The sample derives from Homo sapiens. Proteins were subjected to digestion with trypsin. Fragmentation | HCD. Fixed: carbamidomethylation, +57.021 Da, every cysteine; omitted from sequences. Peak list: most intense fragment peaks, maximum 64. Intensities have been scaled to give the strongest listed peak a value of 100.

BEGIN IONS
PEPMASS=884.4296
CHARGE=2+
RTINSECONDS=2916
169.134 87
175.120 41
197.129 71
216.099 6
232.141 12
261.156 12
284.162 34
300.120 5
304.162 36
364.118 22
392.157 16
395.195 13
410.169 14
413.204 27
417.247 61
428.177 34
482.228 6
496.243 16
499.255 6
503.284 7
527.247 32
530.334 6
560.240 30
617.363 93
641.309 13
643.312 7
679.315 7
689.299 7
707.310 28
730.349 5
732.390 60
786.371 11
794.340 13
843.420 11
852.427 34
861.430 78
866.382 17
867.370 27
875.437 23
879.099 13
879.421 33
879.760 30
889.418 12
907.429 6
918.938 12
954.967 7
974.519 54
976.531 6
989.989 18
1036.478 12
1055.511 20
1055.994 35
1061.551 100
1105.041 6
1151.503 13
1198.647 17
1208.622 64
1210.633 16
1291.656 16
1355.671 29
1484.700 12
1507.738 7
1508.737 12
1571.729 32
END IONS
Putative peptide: PVSEM[+15.9949]FSLEDSIIER
Est. probability: 0.99
Alternative assignments: none
PTMs: oxidation on M5
Elemental formula: C76H122N18O28S
Calculated mass: 1766.8397 Da
Explained intensity: 70%
Backbone bonds with an ion: 13 of 14
Protein: Tyrosine-protein phosphatase non-receptor type 14 (PTPN14, Q15678)
Protein's organism: Homo sapiens
Neutral mass: 1766.845 Da
Marked peaks:
- 175.120: y1
- 304.162: y2
- 417.247: y3
- 530.334: y4
- 617.363: y5
- 732.390: y6
- 861.430: y7
- 974.519: y8
- 1061.551: y9
- 1208.622: y10
- 1484.700: y12
- 1571.729: y13
- 786.371: y13^2
- 197.129: b2
- 284.162: b3
- 413.204: b4
- 560.240: b5
- 707.310: b6
- 794.340: b7
- 907.429: b8
- 1036.478: b9
- 1151.503: b10
- 843.420: y7-H2O
- 1291.656: y11-CH4SO
- 1507.738: y13-CH4SO
- 395.195: b4-H2O
- 496.243: b5-CH4SO
- 643.312: b6-CH4SO
- 689.299: b6-H2O
- 889.418: b8-H2O
- 169.134: a2
- 679.315: a6
- 852.427: parent-CH4SO^2
- 364.118: internal-SEM[+15.9949]
- 1508.737: y13-CH4SO+i